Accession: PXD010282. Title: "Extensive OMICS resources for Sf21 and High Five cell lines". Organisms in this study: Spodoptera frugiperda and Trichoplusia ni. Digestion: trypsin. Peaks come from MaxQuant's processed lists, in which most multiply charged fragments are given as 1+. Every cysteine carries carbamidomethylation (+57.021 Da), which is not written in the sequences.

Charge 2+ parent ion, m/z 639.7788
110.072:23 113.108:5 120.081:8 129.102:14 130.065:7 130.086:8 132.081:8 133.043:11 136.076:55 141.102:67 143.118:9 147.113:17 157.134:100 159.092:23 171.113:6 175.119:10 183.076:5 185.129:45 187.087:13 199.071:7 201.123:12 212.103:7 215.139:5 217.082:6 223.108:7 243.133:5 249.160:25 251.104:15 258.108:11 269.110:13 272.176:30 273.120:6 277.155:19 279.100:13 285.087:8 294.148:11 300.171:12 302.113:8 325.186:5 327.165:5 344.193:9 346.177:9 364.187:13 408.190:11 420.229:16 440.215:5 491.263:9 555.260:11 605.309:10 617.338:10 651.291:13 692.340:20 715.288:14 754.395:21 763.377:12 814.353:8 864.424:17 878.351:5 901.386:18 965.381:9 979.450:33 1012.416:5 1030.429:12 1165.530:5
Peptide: ALESYCFNM[Oxidation]K
Reliability: 0.99
Not ruled out: -
Molecular formula: C55H83N13O18S2 | Theoretical neutral mass: 1277.5420 Da | Precursor error: +0.8 ppm | Share of listed intensity explained: 40% | Bonds covered: 8 of 9 | Neutral mass: 1277.543 Da | Cleavage: one end was not made by the enzyme | Residues the ladder does not order: A1-L2
Fragment ions:
m/z 120.081: F immonium
m/z 129.102: y1-H2O
m/z 130.086: y1-NH3
m/z 133.043: C(cam) immonium
m/z 136.076: Y immonium
m/z 147.113: y1
m/z 157.134: a2
m/z 185.129: b2
m/z 294.148: y2
m/z 344.193: y3-CH4SO
m/z 408.190: y3
m/z 491.263: y4-CH4SO
m/z 555.260: y4
m/z 651.291: y5-CH4SO
m/z 715.288: y5
m/z 814.353: y6-CH4SO
m/z 878.351: y6
m/z 901.386: y7-CH4SO
m/z 965.381: y7
m/z 1030.429: y8-CH4SO